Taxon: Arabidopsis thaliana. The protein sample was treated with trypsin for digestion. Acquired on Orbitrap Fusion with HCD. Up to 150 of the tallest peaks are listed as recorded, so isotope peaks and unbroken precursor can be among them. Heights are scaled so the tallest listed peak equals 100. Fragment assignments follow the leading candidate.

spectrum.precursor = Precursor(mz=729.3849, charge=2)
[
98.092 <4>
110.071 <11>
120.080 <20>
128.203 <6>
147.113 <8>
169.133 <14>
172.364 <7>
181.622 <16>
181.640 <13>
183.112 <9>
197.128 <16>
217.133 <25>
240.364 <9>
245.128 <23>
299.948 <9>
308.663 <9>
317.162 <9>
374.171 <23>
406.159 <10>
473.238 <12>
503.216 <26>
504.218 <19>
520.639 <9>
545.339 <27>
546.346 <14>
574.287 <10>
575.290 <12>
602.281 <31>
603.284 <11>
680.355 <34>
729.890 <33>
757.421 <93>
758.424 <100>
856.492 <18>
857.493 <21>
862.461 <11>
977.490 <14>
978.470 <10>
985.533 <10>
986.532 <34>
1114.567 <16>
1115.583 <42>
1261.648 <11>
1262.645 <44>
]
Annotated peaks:
* 120.080 = Imm-F
* 169.133 = a(2)
* 197.128 = b(2)
* 245.128 = y(2)-NH3
* 374.171 = int(PFE)
* 406.159 = int(FEE)
* 473.238 = b(4)
* 503.216 = int(PFEE)
* 545.339 = y(5)
* 546.346 = y(5) iso1
* 574.287 = a(5)
* 602.281 = b(5)
* 603.284 = b(5) iso1
* 757.421 = y(7)
* 856.492 = y(8)
* 985.533 = y(9)
* 1114.567 = y(10)
* 1261.648 = y(11)
Match: VPFEEVPDLVASR (prob. 99%)
Modified residues: none; Formula: C66H104N16O21; Theoretical neutral mass: 1456.7562 Da; Bonds covered: 6 of 12